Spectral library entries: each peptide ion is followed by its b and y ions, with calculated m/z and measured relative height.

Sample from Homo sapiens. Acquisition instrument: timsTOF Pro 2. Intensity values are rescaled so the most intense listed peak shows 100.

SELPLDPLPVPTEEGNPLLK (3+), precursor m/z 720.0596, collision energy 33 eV
330.166	39	b3
427.219	55	b4
470.334	47	y4
540.303	69	b5
549.295	71	y10++
641.398	41	y6
647.356	27	y12++
655.330	40	b6
703.898	65	y13++
770.441	44	y7
865.467	50	b8
866.480	100	y16++
899.483	54	y8
1000.531	36	y9
1061.588	63	b10
1097.584	36	y10

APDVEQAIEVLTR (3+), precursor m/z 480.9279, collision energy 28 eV
284.124	64	b3
389.251	73	y3
488.319	93	y4
512.235	100	b5
617.362	78	y5
640.294	73	b6
711.331	74	b7
730.446	82	y6
824.415	68	b8

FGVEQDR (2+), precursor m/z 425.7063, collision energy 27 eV
290.146	32	y2
418.204	79	y3
433.208	36	b4
547.247	32	y4
646.315	100	y5
676.294	33	b6
703.337	71	y6

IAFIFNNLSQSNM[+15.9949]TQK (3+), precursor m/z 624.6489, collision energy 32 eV
332.197	66	b3
376.219	48	y3
445.281	100	b4
470.214	94	y8++
523.254	89	y4
592.349	64	b5
637.297	24	y5
706.392	89	b6
724.329	43	y6
820.435	42	b7
852.388	58	y7
933.519	34	b8
939.420	74	y8
1052.504	45	y9

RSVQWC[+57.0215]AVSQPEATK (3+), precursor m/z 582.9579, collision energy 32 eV
329.177	7	b5++
343.209	37	b3
409.192	34	b6++
448.240	36	y4
471.267	100	b4
545.293	68	y5
657.347	34	b5
673.352	76	y6
752.367	21	y13++
760.384	79	y7
817.377	20	b6
859.452	61	y8
888.414	79	b7
930.489	22	y9
987.483	18	b8
1074.515	25	b9
1090.520	15	y10

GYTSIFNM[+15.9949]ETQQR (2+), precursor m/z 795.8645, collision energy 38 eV
303.178	36	y2
322.140	77	b3
431.236	100	y3
522.256	38	b5
532.284	51	y4
661.326	30	y5
669.324	47	b6
808.362	36	y6
922.405	30	y7
1069.473	80	y8
1182.557	40	y9
1269.589	67	y10
1288.551	29	b11